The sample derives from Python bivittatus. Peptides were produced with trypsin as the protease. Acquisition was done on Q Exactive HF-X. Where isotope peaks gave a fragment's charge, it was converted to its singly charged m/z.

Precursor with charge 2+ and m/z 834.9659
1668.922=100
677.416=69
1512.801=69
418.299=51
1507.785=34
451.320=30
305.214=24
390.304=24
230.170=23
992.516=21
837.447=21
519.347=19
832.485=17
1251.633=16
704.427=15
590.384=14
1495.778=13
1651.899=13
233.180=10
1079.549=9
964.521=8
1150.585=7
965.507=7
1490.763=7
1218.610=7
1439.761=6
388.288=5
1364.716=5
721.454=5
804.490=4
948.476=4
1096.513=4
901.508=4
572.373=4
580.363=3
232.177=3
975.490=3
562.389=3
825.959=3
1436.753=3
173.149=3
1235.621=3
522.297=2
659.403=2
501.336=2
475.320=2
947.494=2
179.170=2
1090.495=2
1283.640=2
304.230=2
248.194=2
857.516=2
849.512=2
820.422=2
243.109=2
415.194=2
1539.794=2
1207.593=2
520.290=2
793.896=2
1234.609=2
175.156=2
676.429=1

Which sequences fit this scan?
[TMTpro]-ITANQC[Carbamidomethyl]PEK[TMTpro] (99%)

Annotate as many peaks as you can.
NQ internal	243.109
whole tag	305.214
a1	390.304
TANQ internal	415.194
b1	418.299
y1	451.320
b2-H2O	501.336
b2	519.347
a3	562.389
b3-H2O	572.373
y2	580.363
b3	590.384
y3-H2O	659.403
a4	676.429
y3	677.416
b4	704.427
a5	804.490
y4-NH3	820.422
precursor-H2O++	825.959
b5	832.485
y4	837.447
y5-H2O	947.494
y5-NH3	948.476
a6	964.521
y5	965.507
b6-NH3	975.490
b6	992.516
y6	1079.549
y7	1150.585
b8	1218.610
y8-NH3	1234.609
y8	1251.633
precursor	1668.922